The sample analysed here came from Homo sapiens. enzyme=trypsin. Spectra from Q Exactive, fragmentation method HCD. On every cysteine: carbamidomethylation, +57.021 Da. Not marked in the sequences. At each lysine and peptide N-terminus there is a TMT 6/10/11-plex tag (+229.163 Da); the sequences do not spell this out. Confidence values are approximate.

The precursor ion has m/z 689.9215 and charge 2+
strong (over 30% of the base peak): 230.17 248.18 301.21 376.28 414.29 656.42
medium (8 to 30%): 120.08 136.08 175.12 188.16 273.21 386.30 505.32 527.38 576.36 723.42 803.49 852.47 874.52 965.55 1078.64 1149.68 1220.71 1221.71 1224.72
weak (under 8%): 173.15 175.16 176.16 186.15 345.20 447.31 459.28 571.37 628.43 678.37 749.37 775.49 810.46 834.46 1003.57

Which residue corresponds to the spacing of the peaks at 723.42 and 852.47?
Measured gap 129.05 versus residue mass 129.04: a match to glutamate (E).

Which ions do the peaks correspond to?
y1 +K (376.28), y2 +E (505.32), y3 +A (576.36), y4 +F (723.42), y5 +E (852.47), y6 +L (965.55), y7 +I (1078.64), b1 +A (301.21), b2 +I (414.29), b3 +L (527.38), b4 +E (656.42), b5 +F (803.49), b6 +A (874.52), b7 +E (1003.57), y5-H2O (834.46), a1 (273.21), a2 (386.30), a4 (628.43), a5 (775.49), imm(F) (120.08), cleaved tag (230.17)

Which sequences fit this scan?
AILEFAEK
ID confidence: secure, 99%

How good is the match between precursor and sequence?
m/z (calc) = 689.9210; error = +0.8 ppm.

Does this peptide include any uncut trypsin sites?
Count: 0.

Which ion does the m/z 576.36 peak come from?
Peak at m/z 576.36, assigned y3: the last 3 residues (AEK), charge 1+.

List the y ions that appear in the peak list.
y1, y2, y3, y4, y5, y6 and y7.